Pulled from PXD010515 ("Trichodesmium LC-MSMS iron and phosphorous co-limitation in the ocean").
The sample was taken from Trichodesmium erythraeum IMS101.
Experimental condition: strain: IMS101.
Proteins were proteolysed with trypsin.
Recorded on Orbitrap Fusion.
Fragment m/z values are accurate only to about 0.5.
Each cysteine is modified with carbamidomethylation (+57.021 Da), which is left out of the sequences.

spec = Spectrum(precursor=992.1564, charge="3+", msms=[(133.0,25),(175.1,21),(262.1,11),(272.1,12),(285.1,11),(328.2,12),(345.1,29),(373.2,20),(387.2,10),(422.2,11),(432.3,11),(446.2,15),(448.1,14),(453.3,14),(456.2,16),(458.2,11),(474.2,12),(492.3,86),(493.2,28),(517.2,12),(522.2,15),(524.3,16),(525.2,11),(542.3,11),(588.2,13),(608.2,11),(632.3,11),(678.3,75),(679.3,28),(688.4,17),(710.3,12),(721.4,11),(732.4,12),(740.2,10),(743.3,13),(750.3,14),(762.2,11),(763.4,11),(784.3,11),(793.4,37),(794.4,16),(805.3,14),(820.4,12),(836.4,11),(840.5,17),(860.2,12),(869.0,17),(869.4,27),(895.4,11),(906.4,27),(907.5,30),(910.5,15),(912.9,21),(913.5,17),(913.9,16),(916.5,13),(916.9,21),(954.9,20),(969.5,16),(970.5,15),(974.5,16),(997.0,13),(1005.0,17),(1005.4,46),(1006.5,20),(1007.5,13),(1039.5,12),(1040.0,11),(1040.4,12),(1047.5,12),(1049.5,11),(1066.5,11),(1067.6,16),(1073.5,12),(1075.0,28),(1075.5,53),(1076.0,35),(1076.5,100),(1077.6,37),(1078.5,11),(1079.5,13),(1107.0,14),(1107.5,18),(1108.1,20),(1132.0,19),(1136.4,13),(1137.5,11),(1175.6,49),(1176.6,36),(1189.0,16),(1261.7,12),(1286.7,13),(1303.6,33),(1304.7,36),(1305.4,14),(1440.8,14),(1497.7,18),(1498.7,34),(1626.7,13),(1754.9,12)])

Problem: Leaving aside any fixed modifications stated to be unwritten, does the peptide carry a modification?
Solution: Yes, specifically oxidation on M9.

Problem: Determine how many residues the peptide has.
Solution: 28 residues.

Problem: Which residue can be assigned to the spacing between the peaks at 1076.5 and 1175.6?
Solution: The gap is 99.1, which matches valine (V), residue mass 99.1.

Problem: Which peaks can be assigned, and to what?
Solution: 175.1 (y(1) +R); 492.3 (y(4) +FGL); 678.3 (y(6) +AD); 793.4 (y(7) +D); 906.4 (y(8) +I); 1005.4 (y(9) +V); 1076.5 (y(10) +A); 1175.6 (y(11) +V); 1303.6 (y(12) +Q); 1440.8 (y(13) +H); 1497.7 (y(14) +G); 912.9 (y(17)^2 +AQQ); 969.5 (y(18)^2 +L); 1005.0 (y(19)^2 +A); 1107.5 (y(21)^2 +GM(ox)); 762.2 (b(7)); 836.4 (b(16)^2); 328.2 (y(3)-17); 474.2 (y(4)-18); 1286.7 (y(12)-17); 517.2 (b(5)-18); 345.1 (y(3) or b(3)-18); 493.2 (y(4) 13C); 679.3 (y(6) 13C); 794.4 (y(7) 13C); 1006.5 (y(9) 13C); 1077.6 (y(10) 13C); 1176.6 (y(11) 13C)

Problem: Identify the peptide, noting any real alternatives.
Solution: TTCTANLGM(ox)ALAQQGHQVAVIDADFGLR
Estimated confidence: near certain, 99%

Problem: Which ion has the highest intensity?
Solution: That's y(10) at m/z 1076.5, in other words the last 10 residues (AVIDADFGLR), charge 1+.

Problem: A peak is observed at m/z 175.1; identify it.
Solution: The signal at m/z 175.1 corresponds to y(1), namely the last residue (R), charge 1+.

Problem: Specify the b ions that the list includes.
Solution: b7 and b16.